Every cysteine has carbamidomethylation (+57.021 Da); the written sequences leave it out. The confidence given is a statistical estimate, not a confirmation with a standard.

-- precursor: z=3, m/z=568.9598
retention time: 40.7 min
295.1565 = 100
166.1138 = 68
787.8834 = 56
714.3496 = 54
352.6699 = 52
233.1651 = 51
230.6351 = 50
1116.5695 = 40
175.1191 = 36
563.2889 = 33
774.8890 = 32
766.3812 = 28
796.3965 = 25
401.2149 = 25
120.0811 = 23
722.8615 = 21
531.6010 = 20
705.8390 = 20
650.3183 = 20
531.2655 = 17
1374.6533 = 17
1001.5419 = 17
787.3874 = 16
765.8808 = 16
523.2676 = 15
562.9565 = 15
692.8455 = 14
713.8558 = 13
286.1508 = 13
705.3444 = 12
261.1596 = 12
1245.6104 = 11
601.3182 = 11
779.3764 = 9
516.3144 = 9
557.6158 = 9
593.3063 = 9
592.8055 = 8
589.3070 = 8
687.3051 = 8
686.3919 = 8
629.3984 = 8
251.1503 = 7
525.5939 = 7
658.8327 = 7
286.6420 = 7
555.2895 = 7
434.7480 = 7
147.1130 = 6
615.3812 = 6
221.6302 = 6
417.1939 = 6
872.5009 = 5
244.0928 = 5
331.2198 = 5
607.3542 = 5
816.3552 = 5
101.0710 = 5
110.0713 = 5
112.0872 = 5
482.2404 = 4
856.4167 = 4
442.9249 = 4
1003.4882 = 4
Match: LFQDRLVEDEERR, 99%
Chemical formula: C72H117N23O25
Calculated mass: 1703.8591 Da
Precursor mass error: -0.9 ppm
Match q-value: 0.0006
Source protein: Cytoplasmic dynein 1 heavy chain 1 (DYNC1H1, Q14204)
Position in protein: 2832-2844
Stretches of unproven order: L6-V7
Peak assignments:
295.1565 = 100 [y4^2+]
166.1138 = 68 [y2^2+]
787.8834 = 56 [y12-17^2+]
714.3496 = 54 [y11-17^2+]
352.6699 = 52 [y5^2+]
233.1651 = 51 [a2]
230.6351 = 50 [y3^2+]
1116.5695 = 40 [b9]
175.1191 = 36 [y1]
563.2889 = 33 [precursor-17^3+]
774.8890 = 32 [n/a]
766.3812 = 28 [b12^2+ iso1]
796.3965 = 25 [y12^2+]
401.2149 = 25 [n/a]
120.0811 = 23 [imm(F)]
722.8615 = 21 [y11^2+]
531.6010 = 20 [y12^3+ iso1]
705.8390 = 20 [n/a]
650.3183 = 20 [y10-17^2+]
531.2655 = 17 [y12^3+]
1374.6533 = 17 [b11]
1001.5419 = 17 [b8]
787.3874 = 16 [y12-18^2+]
765.8808 = 16 [b12^2+]
523.2676 = 15 [y8^2+]
562.9565 = 15 [precursor-18^3+]
692.8455 = 14 [n/a]
713.8558 = 13 [y11-18^2+]
286.1508 = 13 [y4-18^2+]
705.3444 = 12 [n/a]
261.1596 = 12 [b2]
1245.6104 = 11 [b10]
601.3182 = 11 [y9^2+]
779.3764 = 9 [n/a]
516.3144 = 9 [n/a]
557.6158 = 9 [n/a]
593.3063 = 9 [y9-17^2+ iso1]
592.8055 = 8 [y9-17^2+]
589.3070 = 8 [y4]
687.3051 = 8 [y5-17]
686.3919 = 8 [n/a]
629.3984 = 8 [n/a]
251.1503 = 7 [n/a]
525.5939 = 7 [n/a]
658.8327 = 7 [y10^2+]
286.6420 = 7 [y4-17^2+]
555.2895 = 7 [n/a]
434.7480 = 7 [n/a]
147.1130 = 6 [n/a]
615.3812 = 6 [n/a]
221.6302 = 6 [y3-18^2+]
417.1939 = 6 [y6^2+]
872.5009 = 5 [b7]
244.0928 = 5 [int QD]
331.2198 = 5 [y2]
607.3542 = 5 [n/a]
816.3552 = 5 [y6-17]
101.0710 = 5 [imm(Q)]
110.0713 = 5 [n/a]
112.0872 = 5 [imm(R-17)]
482.2404 = 4 [y11^3+]
856.4167 = 4 [n/a]
442.9249 = 4 [n/a]
1003.4882 = 4 [n/a]

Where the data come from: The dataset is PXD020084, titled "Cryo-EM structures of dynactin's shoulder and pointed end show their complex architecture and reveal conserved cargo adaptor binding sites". Sample: Homo sapiens. Recorded for this sample: run type: fraction series; material: purified dynactin complex from brain; treatment: BS3 crosslinking; dose: 1.5 mM BS3; time: 2 hours crosslinking at 4 °C; extract: strong cation exchange crosslink enrichment; fraction: SCX fractions 22-23. The peptides come from proteins digested with trypsin. Acquisition was done on Orbitrap Fusion Lumos.